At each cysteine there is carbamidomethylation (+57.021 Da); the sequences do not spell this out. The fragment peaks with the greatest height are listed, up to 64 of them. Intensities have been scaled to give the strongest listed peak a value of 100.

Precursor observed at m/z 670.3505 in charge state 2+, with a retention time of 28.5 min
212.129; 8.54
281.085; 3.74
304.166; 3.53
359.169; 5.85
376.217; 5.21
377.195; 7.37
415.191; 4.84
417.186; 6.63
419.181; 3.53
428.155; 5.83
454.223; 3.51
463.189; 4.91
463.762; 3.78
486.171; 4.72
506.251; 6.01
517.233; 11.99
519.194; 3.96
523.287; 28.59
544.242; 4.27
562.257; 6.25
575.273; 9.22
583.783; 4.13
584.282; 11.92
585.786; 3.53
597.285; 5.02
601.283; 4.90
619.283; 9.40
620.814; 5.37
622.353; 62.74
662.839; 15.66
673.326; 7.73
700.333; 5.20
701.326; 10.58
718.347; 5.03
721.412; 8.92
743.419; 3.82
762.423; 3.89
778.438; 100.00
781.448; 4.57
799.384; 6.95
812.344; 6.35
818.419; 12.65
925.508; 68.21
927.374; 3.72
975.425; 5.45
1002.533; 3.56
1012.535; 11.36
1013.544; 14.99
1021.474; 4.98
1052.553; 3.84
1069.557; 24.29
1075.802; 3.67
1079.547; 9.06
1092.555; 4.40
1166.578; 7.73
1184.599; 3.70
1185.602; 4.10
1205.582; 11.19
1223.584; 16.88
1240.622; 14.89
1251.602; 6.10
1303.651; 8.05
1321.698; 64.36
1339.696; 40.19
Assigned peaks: {"int. FGV": 304.166, "y3": 376.217, "b5": 415.191, "y4-NH3": 506.251, "y4": 523.287, "b6-H2O": 544.242, "b6": 562.257, "y11-NH3²⁺": 583.783, "b7": 619.283, "y12²⁺": 620.814, "y5": 622.353, "b8-H2O": 700.333, "b8-NH3": 701.326, "b8": 718.347, "y6": 721.412, "y7": 778.438, "y8": 925.508, "y9": 1012.535, "y10": 1069.557, "b11": 1092.555, "y11-NH3": 1166.578, "y12-NH3": 1223.584, "y12": 1240.622, "prec": 1339.696}
Possible sequences:
1. VGNGSFGVVFQTK (0.99)
Mods: none
Chemical formula: C61H94N16O18
Error: -5.0 ppm
Matched intensity: 59%
Backbone bonds with an ion: 10 of 12
Precursor neutral mass: 1338.686 Da
Order not fixed by the main ion series: G2-N3, T12-K13

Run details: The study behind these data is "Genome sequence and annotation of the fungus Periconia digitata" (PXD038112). This sample is of Periconia digitata origin. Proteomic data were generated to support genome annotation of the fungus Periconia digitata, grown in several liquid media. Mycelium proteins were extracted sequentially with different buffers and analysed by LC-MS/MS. Sample conditions: strain: Y3 (CNCM I-4278); material: mycelium. Digestion enzyme: trypsin. MS instrument: timsTOF Pro.